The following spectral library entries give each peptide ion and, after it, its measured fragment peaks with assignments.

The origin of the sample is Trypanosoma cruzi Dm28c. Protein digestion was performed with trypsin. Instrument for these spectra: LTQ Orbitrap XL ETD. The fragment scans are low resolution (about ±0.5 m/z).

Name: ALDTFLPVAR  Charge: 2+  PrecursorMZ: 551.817
> 185.02 7 (b2);
> 221.01 11;
> 222.00 7;
> 296.04 5;
> 300.12 13 (b3);
> 370.11 6;
> 383.11 5 (b4-H2O);
> 401.20 18 (b4);
> 417.13 8;
> 433.34 5;
> 435.14 10;
> 438.28 5;
> 442.22 100 (y4);
> 443.22 19 (y4 isotope);
> 450.70 36 (y8-H2O++);
> 451.42 7;
> 453.20 8;
> 454.23 5;
> 457.85 5;
> 459.40 7;
> 477.23 5;
> 488.24 8;
> 496.42 5;
> 502.25 10;
> 505.30 5;
> 506.20 7;
> 507.33 16 (y9-H2O++);
> 512.36 7;
> 515.37 5;
> 516.26 8 (y9++);
> 519.50 6;
> 520.35 12;
> 521.47 12;
> 522.29 5;
> 523.33 9;
> 524.43 11;
> 555.34 51 (y5);
> 556.41 13 (y5 isotope);
> 573.43 7;
> 597.28 6;
> 612.42 5;
> 615.62 6;
> 635.34 7;
> 643.26 27 (b6-H2O);
> 644.32 8 (b6-H2O isotope);
> 648.36 12;
> 649.36 15;
> 650.38 7;
> 653.09 14;
> 657.73 6;
> 661.32 50 (b6);
> 662.38 16 (b6 isotope);
> 691.05 7;
> 696.14 9;
> 702.39 39 (y6);
> 703.46 12 (y6 isotope);
> 748.51 5;
> 803.43 20 (y7);
> 804.54 6 (y7 isotope);
> 820.09 5;
> 900.45 13 (y8-H2O or a9);
> 901.46 6;
> 918.42 39 (y8);
> 919.56 11 (y8 isotope)
Assignment confidence: 0.99

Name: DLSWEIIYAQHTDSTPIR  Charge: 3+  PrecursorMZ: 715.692
> 385.24 5 (y3);
> 403.06 5;
> 463.96 8;
> 471.39 5;
> 484.25 11 (b4-H2O);
> 519.00 11 (y9-H2O++);
> 545.61 5;
> 554.02 5;
> 563.47 28 (y10++);
> 573.41 11 (y5);
> 604.83 8;
> 605.64 6;
> 613.48 12;
> 614.43 5;
> 627.72 5;
> 631.34 6 (b5);
> 633.93 17;
> 636.07 8 (y11-H2O++);
> 639.31 5;
> 640.14 5;
> 645.05 58 (y11++);
> 645.98 15;
> 669.44 5;
> 670.52 5;
> 671.50 5;
> 672.50 5;
> 679.56 5;
> 680.37 7;
> 681.33 5;
> 683.70 5;
> 684.62 6;
> 686.02 9;
> 687.39 6;
> 688.37 7 (y6);
> 726.44 4 (b6-H2O);
> 744.42 8 (b6);
> 749.17 6;
> 758.17 56 (y13++);
> 758.98 17;
> 770.72 8;
> 771.49 5;
> 789.48 8 (y7);
> 790.65 7;
> 813.68 20 (y14-H2O++);
> 814.55 6;
> 822.61 100 (y14++);
> 823.55 23;
> 826.78 7;
> 829.46 5;
> 857.44 8 (b7);
> 867.55 5;
> 884.21 8;
> 885.14 7;
> 902.91 13;
> 907.18 6;
> 915.74 46 (y15++);
> 916.44 10;
> 926.54 7 (y8);
> 941.67 5;
> 950.14 16 (y16-H2O++);
> 951.20 5;
> 959.21 83 (y16++);
> 960.09 27;
> 1020.61 5 (b8)
Assignment confidence: 0.99